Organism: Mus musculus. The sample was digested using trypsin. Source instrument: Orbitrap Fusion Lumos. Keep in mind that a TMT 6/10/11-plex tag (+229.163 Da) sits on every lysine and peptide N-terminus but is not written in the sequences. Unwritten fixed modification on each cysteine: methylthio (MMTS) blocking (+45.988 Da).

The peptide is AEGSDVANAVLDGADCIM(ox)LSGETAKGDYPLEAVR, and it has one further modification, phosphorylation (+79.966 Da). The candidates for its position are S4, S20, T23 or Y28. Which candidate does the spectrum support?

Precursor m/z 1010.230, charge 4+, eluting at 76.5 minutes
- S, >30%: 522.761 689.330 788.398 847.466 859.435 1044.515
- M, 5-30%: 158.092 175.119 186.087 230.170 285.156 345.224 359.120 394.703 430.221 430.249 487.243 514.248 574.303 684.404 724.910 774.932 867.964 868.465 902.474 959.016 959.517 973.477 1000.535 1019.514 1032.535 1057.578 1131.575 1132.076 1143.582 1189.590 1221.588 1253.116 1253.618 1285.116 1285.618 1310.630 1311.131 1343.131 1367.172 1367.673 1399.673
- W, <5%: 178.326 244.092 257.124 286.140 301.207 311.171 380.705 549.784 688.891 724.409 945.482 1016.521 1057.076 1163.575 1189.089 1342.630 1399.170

S20 fits y12^2 at 774.932 and y14^2 at 867.964; the alternative, T23, fails to. Supporting ion data: y12^2 at 774.932, y7 at 847.466 and y9 at 1019.514. Fit: S20, not Y28. Supporting ion data: b5 at 689.330, b6 at 788.398 and b9 at 1044.515. Fit: S20, not S4. The modified site is S20, giving AEGSDVANAVLDGADCIM(ox)LS(ph)GETAKGDYPLEAVR.

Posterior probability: 98%
Fragment assignments: 689.33 -> b5, 788.40 -> b6, 859.44 -> b7, 847.47 -> y7, 1044.52 -> b9, 973.48 -> b8, 186.09 -> internal-AN, 959.52 -> y16-H3PO4^2+i, 684.40 -> y6, 175.12 -> y1, 1143.58 -> b10, 868.47 -> y14^2+i, 345.22 -> y3, 230.17 -> cleaved tag, 959.02 -> y16-H3PO4^2, 1019.51 -> y9, 1285.62 -> y22-H3PO4^2+i, 1399.67 -> y24-H3PO4^2+i, 1343.13 -> y23-H3PO4^2+i, 902.47 -> y15-H3PO4^2, 774.93 -> y12^2, 867.96 -> y14^2, 1032.54 -> y17-H3PO4^2, 285.16 -> internal-VAN, 574.30 -> b4, 430.25 -> b2, 1285.12 -> y22-H3PO4^2, 158.09 -> y1-NH3, 359.12 -> internal-DGAD, 724.91 -> y11^2+i, 1399.17 -> y24-H3PO4^2, 244.09 -> internal-DGA, 1342.63 -> y23-H3PO4^2, 286.14 -> internal-DVA, 301.21 -> b1, 724.41 -> y11^2, 1016.52 -> a9, 1163.58 -> y19-H3PO4^2, 945.48 -> a8, 257.12 -> internal-ANA, 688.89 -> y10^2